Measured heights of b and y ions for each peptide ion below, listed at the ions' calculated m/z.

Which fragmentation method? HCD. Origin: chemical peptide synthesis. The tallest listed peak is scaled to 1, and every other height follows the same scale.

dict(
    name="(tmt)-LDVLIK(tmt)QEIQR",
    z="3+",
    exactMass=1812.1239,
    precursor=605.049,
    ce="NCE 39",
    mz=np.array([175.12,343.25,416.26,458.28,515.81,557.35,570.89,572.36,628.90,634.92,670.43,673.36,678.43,699.44,735.95,755.98,783.52,820.01]),
    intensity=np.array([0.75,0.25,0.38,0.75,0.12,0.38,0.50,0.12,0.12,0.38,0.38,0.12,0.75,1.00,0.38,0.38,0.12,0.38]),
    label=["y1","b1","y3","b2","y6++","b3","b6++","y7++","y8++","b7++","b4","y5","y9++","b8++","y10++","b9++","b5","b10++"]
)

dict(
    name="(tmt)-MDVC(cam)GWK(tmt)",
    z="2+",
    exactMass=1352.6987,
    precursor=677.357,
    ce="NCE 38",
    mz=np.array([361.21,376.28,390.21,476.24,562.36,575.31,619.38,735.34,779.41,792.36,878.48,978.44,993.50]),
    intensity=np.array([0.22,0.42,0.01,1.00,0.15,0.21,0.26,0.16,0.28,0.18,0.25,0.09,0.15]),
    label=["b1","y1","y4++","b2","y2","b3","y3","b4","y4","b5","y5","b6","y6"]
)

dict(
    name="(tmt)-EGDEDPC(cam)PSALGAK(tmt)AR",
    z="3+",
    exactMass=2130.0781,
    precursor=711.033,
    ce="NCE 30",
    mz=np.array([175.12,531.26,550.34,678.88,731.47,775.33,800.92,1032.41,1099.68]),
    intensity=np.array([0.04,0.09,0.13,1.00,0.04,0.70,0.09,0.09,0.13]),
    label=["y1","b3","y9++","y11++","y5","b5","y13++","b7","y9"]
)

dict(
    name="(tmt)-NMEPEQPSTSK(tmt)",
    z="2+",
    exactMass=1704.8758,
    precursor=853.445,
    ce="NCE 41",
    mz=np.array([344.21,376.28,463.31,475.25,564.36,604.30,651.39,701.35,748.44,830.39,876.50,958.45,1005.54,1102.59,1231.64,1362.68]),
    intensity=np.array([1.00,0.30,0.27,0.57,0.18,0.90,0.11,0.09,0.82,0.22,0.07,0.14,0.03,0.20,0.01,0.01]),
    label=["b1","y1","y2","b2","y3","b3","y4","b4","y5","b5","y6","b6","y7","y8","y9","y10"]
)

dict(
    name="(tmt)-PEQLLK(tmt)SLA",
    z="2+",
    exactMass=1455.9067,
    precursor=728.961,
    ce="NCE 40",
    mz=np.array([456.27,584.32,627.89,647.43,684.44,697.41,760.51,810.49,873.60,1001.66]),
    intensity=np.array([0.89,0.90,0.79,0.70,0.38,1.00,0.49,0.82,0.35,0.25]),
    label=["b2","b3","b7++","y4","b8++","b4","y5","b5","y6","y7"]
)

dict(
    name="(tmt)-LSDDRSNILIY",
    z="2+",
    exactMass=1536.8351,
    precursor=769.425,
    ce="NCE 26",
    mz=np.array([295.17,343.25,408.72,430.29,452.24,509.26,545.31,565.80,622.35,660.34,678.89,878.51,993.54,1130.60,1195.60,1243.68]),
    intensity=np.array([0.04,0.05,0.01,0.01,0.01,0.04,0.20,0.10,0.51,0.09,1.00,0.08,0.15,0.02,0.05,0.05]),
    label=["y2","b1","b5++","b2","b6++","b7++","b3","b8++","b9++","b4","b10++","y7","y8","b8","y10","b9"]
)

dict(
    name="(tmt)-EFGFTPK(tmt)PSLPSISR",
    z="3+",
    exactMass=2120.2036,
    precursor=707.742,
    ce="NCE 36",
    mz=np.array([175.12,262.15,280.16,359.21,375.24,462.27,506.28,559.32,563.30,607.38,633.37,655.90,681.89,706.43,710.37,725.41,759.44,779.96,781.95,808.47,811.42,856.49,874.00,882.01,930.54,974.05,1213.75,1310.80,1411.85]),
    intensity=np.array([0.49,0.06,0.08,0.44,0.02,0.03,0.18,0.34,0.23,0.02,0.92,0.78,0.03,0.17,0.38,0.30,0.10,0.04,0.35,0.16,0.47,1.00,0.26,0.36,0.05,0.28,0.04,0.24,0.04]),
    label=["y1","y2","y5++","b1","y3","y4","b2","y5","b3","y9++","b7++","y10++","b8++","y11++","b4","b9++","y7","y12++","b10++","y13++","b5","y8","b12++","y14++","b13++","b14++","y9","y10","y11"]
)

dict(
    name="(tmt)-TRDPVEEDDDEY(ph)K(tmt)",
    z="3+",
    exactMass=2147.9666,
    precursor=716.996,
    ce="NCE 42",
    mz=np.array([244.16,301.68,331.22,350.20,376.28,399.74,464.26,487.32,528.78,602.35,619.31,643.81,699.40,701.32,748.35,765.84,798.47,863.37,927.51,978.40,1093.43,1171.58,1286.61,1401.63]),
    intensity=np.array([0.18,1.00,0.11,0.10,0.65,0.12,0.27,0.11,0.11,0.36,0.31,0.17,0.02,0.22,0.12,0.04,0.05,0.13,0.06,0.09,0.03,0.04,0.02,0.02]),
    label=["b2++","b3++","b1","b4++","y1","b5++","b6++","b2","b7++","b3","y2","b9++","b4","b10++","y3","b11++","b5","y4","b6","y5","y6","b8","b9","b10"]
)

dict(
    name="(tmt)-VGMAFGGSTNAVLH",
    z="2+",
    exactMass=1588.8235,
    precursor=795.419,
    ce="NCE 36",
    mz=np.array([156.08,269.16,329.24,386.26,439.27,501.75,517.30,588.34,602.79,735.41,792.43,849.45,936.48,1037.53,1151.57,1222.61,1321.68,1434.76]),
    intensity=np.array([1.00,0.32,0.09,0.06,0.02,0.01,0.13,0.24,0.02,0.21,0.10,0.16,0.12,0.06,0.19,0.20,0.10,0.03]),
    label=["y1","y2","b1","b2","y4","y10++","b3","b4","y12++","b5","b6","b7","b8","b9","b10","b11","b12","b13"]
)

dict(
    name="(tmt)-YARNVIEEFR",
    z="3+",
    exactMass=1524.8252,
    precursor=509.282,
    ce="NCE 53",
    mz=np.array([175.12,310.69,322.19,367.71,393.23,417.25,451.23,464.27,473.79,538.31,580.27,676.36,693.36,734.41,792.43,833.48,906.47]),
    intensity=np.array([1.00,0.37,0.86,0.39,0.70,0.15,0.14,0.40,0.04,0.04,0.17,0.04,0.12,0.02,0.05,0.03,0.03]),
    label=["y1","b3++","y2","b4++","b1","b5++","y3","b2","b6++","b7++","y4","b9++","y5","b4","y6","b5","y7"]
)

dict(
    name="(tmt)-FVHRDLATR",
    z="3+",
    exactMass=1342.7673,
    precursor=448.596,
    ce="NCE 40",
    mz=np.array([175.12,276.17,347.20,377.24,385.24,434.74,442.75,460.29,476.31,484.28,499.29,534.81,575.31,613.37]),
    intensity=np.array([1.00,0.10,0.14,0.70,0.05,0.18,0.46,0.51,0.60,0.09,0.13,0.09,0.41,0.10]),
    label=["y1","y2","y3","b1","b4++","y7++","b5++","y4","b2","y8++","b6++","b7++","y5","b3"]
)

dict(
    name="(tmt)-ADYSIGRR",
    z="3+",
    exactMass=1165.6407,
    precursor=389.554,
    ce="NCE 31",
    mz=np.array([175.12,194.62,251.17,294.68,301.21,331.22,376.21,388.24,416.23,433.73,496.77,501.33,579.30,588.36,666.33,779.41,836.44]),
    intensity=np.array([0.62,0.04,0.07,0.06,0.09,0.03,1.00,0.14,0.95,0.07,0.09,0.05,0.32,0.04,0.31,0.03,0.02]),
    label=["y1","y3++","y4++","y5++","b1","y2","y6++","y3","b2","y7++","b7++","y4","b3","y5","b4","b5","b6"]
)

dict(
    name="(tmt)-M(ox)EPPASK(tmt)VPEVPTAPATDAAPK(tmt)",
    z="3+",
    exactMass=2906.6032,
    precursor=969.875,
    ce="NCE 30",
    mz=np.array([376.28,377.21,473.33,500.29,506.25,535.81,544.37,603.30,608.34,615.40,634.86,657.88,684.39,706.40,730.43,770.93,797.44,820.46,831.48,846.97,858.42,868.99,902.51,919.51,955.03,999.57,1025.60,1039.07,1069.12,1070.60,1089.60,1147.11,1153.16,1171.65,1182.63,1201.69,1215.68,1218.15,1266.21,1268.70,1314.75,1367.77,1496.82,1540.84,1593.87,1639.91,1692.94]),
    intensity=np.array([0.05,0.07,1.00,0.08,0.31,0.03,0.16,0.02,0.14,0.39,0.16,0.61,0.03,0.02,0.08,0.39,0.07,0.70,0.08,0.01,0.01,0.02,0.04,0.09,0.29,0.57,0.02,0.02,0.02,0.10,0.02,0.08,0.05,0.05,0.05,0.26,0.02,0.09,0.04,0.62,0.10,0.10,0.01,0.02,0.19,0.05,0.01]),
    label=["y1","b1","y2","y8++","b2","y9++","y3","b3","b7++","y4","y11++","b8++","y12++","b9++","y5","b10++","y14++","b11++","y6","y15++","b6","b12++","y7","b13++","b14++","y8","y16++","b16++","y17++","y9","b17++","b18++","y19++","y10","b19++","y20++","b7","b20++","y21++","y11","b8","y12","y13","b10","y14","b11","y15"]
)

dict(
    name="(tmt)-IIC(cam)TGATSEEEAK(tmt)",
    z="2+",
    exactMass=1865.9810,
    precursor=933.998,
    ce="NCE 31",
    mz=np.array([343.25,376.28,447.31,456.34,576.36,616.37,705.40,717.42,774.44,834.44,845.48,921.47,946.52,1022.52,1033.55,1093.56,1150.58,1162.60,1251.63,1291.64,1411.66,1420.68,1491.72,1524.74]),
    intensity=np.array([1.00,0.40,0.45,0.60,0.26,0.32,0.24,0.19,0.14,0.11,0.22,0.22,0.15,0.23,0.05,0.11,0.29,0.11,0.24,0.11,0.40,0.17,0.09,0.40]),
    label=["b1","y1","y2","b2","y3","b3","y4","b4","b5","y5","b6","y6","b7","y7","b8","y8","y9","b9","y10","b10","y11","b11","b12","y12"]
)